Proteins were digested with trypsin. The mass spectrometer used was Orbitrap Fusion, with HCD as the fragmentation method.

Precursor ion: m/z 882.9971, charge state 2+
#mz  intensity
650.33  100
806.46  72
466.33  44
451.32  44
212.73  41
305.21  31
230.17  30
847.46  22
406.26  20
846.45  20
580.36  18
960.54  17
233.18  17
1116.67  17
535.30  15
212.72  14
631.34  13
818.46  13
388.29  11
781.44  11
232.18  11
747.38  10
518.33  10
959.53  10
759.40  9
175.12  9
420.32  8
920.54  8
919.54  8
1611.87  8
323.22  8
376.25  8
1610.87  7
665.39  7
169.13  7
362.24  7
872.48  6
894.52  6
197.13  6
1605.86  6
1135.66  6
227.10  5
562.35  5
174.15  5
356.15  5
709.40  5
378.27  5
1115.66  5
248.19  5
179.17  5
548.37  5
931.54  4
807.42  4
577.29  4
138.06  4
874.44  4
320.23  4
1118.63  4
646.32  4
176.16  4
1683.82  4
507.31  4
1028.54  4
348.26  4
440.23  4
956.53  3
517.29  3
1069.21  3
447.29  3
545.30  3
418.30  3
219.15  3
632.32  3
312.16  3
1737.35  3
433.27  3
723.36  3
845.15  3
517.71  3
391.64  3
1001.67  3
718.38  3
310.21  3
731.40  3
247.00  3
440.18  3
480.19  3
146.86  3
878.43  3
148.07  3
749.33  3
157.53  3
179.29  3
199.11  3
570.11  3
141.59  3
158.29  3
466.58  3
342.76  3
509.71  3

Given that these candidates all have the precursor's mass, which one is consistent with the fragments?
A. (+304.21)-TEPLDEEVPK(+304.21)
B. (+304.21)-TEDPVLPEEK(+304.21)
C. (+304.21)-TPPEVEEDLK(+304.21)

Result: B, (+304.21)-TEDPVLPEEK(+304.21). The number of matched b and y ions is 4 for A, 12 for B and 2 for C.

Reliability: near certain
Labelled peaks: {"305.21": "whole tag", "310.21": "int(PVL)", "312.16": "int(DPV)", "356.15": "int(PEE)", "378.27": "a1", "406.26": "b1", "451.32": "y1", "507.31": "a2", "517.29": "b2-H2O", "535.30": "b2", "562.35": "y2-H2O", "580.36": "y2", "632.32": "b3-H2O", "650.33": "b3", "709.40": "y3", "747.38": "b4", "806.46": "y4", "818.46": "a5", "846.45": "b5", "919.54": "y5", "920.54": "y5 13C", "931.54": "a6", "959.53": "b6", "1115.66": "y7"}